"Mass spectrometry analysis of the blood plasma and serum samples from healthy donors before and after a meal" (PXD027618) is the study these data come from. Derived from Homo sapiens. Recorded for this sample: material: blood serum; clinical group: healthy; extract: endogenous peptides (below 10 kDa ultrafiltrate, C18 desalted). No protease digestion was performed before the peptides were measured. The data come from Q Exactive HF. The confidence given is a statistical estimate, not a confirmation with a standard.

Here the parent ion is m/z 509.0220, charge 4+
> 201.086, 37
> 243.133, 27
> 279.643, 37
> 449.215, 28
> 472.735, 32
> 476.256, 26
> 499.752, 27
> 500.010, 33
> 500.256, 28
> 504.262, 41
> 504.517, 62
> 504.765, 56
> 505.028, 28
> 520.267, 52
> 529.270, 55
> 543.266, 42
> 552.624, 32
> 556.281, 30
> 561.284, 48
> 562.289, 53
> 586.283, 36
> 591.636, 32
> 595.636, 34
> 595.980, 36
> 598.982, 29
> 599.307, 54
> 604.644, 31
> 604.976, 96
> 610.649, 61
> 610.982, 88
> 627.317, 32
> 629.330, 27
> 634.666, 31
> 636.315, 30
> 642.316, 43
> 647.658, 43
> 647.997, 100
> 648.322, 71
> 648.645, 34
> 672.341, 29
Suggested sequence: REYHTEKLVTSKGDKEL 0.99
Formula: C88H145N25O30
Calculated mass: 2032.0589 Da
Precursor error: -0.0 ppm
Matched intensity: 29%
Backbone bonds with an ion: 8 of 16
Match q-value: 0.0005
Protein match: Fibrinogen alpha chain (FGA, P02671)
Position in protein: 426-442
Precursor neutral mass: 2032.059 Da
Order not fixed by the main ion series: R1-Y3, T5-K7, V9-T10, S11-K12, D14-E16
Peak assignments: y2-H2O+ at 243.133 | b3+ at 449.215 | b7++ at 472.735 | y4+ at 504.262 | parent-H2O++++ at 504.517 | parent-NH3++++ at 504.765 | b8-H2O++ at 520.267 | b8++ at 529.270 | y5+ at 561.284 | b4+ at 586.283 | b10++ at 629.330 | b16+++ at 634.666